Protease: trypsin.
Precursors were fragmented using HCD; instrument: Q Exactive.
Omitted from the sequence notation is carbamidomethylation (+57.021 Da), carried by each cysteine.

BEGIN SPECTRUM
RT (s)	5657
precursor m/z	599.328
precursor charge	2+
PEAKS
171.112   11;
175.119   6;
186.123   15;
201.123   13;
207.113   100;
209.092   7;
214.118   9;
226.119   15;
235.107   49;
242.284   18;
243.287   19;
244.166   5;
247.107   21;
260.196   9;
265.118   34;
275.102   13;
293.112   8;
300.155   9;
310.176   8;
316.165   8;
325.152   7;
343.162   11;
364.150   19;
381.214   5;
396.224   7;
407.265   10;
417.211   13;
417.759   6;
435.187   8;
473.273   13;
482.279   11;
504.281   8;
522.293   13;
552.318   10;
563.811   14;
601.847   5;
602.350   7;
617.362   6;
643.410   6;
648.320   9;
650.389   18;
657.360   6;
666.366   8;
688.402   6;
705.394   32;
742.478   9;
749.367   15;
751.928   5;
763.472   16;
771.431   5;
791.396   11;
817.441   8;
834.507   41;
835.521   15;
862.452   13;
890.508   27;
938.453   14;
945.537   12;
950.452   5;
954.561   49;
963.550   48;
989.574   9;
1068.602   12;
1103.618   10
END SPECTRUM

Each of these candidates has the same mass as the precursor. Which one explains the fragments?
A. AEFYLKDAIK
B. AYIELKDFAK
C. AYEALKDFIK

The answer is AYEALKDFIK, option C.

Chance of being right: 99%
Peaks accounted for:
a2: 207.113
b2: 235.107
y2: 260.196
int YE-28: 265.118
int YE-18: 275.102
int YE: 293.112
b3: 364.150
y3: 407.265
y7^2: 417.759
b4: 435.187
y8-18^2: 473.273
y8^2: 482.279
y4-18: 504.281
y4: 522.293
y9^2: 563.811
y5: 650.389
y6: 763.472
b7: 791.396
y7: 834.507
b8: 938.453
y8-18: 945.537
y8: 963.550